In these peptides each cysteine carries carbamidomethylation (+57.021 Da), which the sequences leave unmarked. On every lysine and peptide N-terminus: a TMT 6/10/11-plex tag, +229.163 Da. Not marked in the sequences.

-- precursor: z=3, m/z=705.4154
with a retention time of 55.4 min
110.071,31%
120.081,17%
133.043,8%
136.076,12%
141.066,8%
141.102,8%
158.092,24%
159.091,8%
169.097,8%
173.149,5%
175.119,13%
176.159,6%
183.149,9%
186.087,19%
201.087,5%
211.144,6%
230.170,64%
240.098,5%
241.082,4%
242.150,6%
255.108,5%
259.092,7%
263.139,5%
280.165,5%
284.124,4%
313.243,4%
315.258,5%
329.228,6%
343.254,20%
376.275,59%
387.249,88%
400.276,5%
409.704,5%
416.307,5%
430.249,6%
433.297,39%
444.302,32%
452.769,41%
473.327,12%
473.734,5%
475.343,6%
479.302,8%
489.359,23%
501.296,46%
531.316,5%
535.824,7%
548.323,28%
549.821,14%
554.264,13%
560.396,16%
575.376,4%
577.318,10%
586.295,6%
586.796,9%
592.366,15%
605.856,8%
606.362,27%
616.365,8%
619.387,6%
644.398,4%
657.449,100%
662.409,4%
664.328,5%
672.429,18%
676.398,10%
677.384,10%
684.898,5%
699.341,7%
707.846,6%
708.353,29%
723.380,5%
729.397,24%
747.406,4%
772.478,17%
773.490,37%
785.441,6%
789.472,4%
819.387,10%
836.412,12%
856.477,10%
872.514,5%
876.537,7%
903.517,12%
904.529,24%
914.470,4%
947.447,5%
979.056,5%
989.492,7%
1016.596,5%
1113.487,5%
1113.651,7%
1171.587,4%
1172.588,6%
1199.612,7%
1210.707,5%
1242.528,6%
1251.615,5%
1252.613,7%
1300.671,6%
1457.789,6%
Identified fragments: 376.275 (y1 +K), 489.359 (y2 +L), 560.396 (y3 +A), 657.449 (y4 +P), 329.228 (y4++), 772.478 (y5 +D), 903.517 (y6 +M), 1016.596 (y7 +L), 1113.651 (y8 +P), 1210.707 (y9 +P), 605.856 (y9++), 773.490 (b3 +AKD), 387.249 (b3++), 904.529 (b4 +M), 452.769 (b4++), 501.296 (b5++ +P), 549.821 (b6++ +P), 606.362 (b7++ +L), 1457.789 (b9 +MD), 729.397 (b9++), 548.323 (y8-H2O++), 876.537 (a4), 141.102 (int PA-CO), 169.097 (int PA), 183.149 (int PL-CO), 211.144 (int PL), 284.124 (int DPA), 554.264 (int PPLMD), 230.170 (whole tag)
Candidates, best first: {"AKDMPPLMDPALK": 0.99}
Calculated monoisotopic mass: 2113.2248 Da; Error: -0.2 ppm; Cleavages seen: 10 of 12; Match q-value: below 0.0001; Source protein: Glutathione S-transferase theta-3 (Gstt3, Q99L20); Protein positions: 217-229; Protein's organism: Mus musculus; Observed mass: 2113.224 Da; Order not fixed by the main ion series: A1-D3

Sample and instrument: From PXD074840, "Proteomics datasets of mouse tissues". Sampled organism(s): Mus musculus. Sample details: strain: C57BL/6N; sex: male and female mixed in TMT set. Proteolysis: trypsin. Peptides were fragmented with HCD and the spectra were recorded on Orbitrap Exploris 240.